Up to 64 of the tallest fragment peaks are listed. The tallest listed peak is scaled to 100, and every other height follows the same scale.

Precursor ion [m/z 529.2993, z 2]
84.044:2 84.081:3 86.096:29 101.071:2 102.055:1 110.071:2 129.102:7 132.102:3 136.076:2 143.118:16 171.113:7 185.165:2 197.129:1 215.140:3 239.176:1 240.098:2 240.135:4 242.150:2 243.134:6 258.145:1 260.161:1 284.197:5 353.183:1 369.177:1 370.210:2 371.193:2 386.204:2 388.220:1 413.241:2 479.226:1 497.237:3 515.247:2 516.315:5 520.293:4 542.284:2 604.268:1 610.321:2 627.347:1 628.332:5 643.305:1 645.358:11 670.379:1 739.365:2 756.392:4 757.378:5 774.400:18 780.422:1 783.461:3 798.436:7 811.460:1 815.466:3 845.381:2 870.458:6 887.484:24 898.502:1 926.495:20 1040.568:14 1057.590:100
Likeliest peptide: GLLEEKQQL
Reliability: firm, 99%
PTMs: none
Formula: C46H80N12O16
Calculated monoisotopic mass: 1056.5815 Da
Precursor mass error: +2.4 ppm
Explained intensity: 85%
Backbone bonds with an ion: 7 of 8
Protein: E3 ubiquitin-protein ligase UBR1 (UBR1, Q8IWV7)
Species: Homo sapiens
Order not fixed by the main ion series: G1-L2
Labelled peaks: y1 +L = 132.102 | y2 +Q = 260.161 | y3 +Q = 388.220 | y4 +K = 516.315 | y5 +E = 645.358 | y6 +E = 774.400 | y7 +L = 887.484 | b2 +GL = 171.113 | b3 +L = 284.197 | b4 +E = 413.241 | b5 +E = 542.284 | b6 +K = 670.379 | b7 +Q = 798.436 | b8 +Q = 926.495 | y2-H2O = 242.150 | y2-NH3 = 243.134 | y3-H2O = 370.210 | y3-NH3 = 371.193 | y5-H2O = 627.347 | y5-NH3 = 628.332 | y6-H2O = 756.392 | y6-NH3 = 757.378 | y7-NH3 = 870.458 | b7-H2O = 780.422 | a2 = 143.118 | a8 = 898.502 | parent-H2O(2+) = 520.293 | parent = 1057.590 | internal EK-H2O = 240.135 | internal EK = 258.145 | internal EKQ = 386.204 | internal EEKQ = 515.247 | immonium E-H2O = 84.044 | immonium K-NH3 = 84.081 | immonium L/I = 86.096 | immonium Q = 101.071 | immonium E = 102.055

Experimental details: This one is from Homo sapiens. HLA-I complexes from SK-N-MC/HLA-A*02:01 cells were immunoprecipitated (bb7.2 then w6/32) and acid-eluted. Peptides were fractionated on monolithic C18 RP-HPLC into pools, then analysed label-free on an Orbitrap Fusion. Recorded for this sample: run type: fraction series; strain: SK-N-MC expressing HLA-A*02:01; material: cells; health: Ewing sarcoma; treatment: untreated; extract: HLA class I peptides (bb7.2 immunoprecipitation); fraction: 8. Undigested sample; no protease applied. Note that the instrument was Orbitrap Fusion.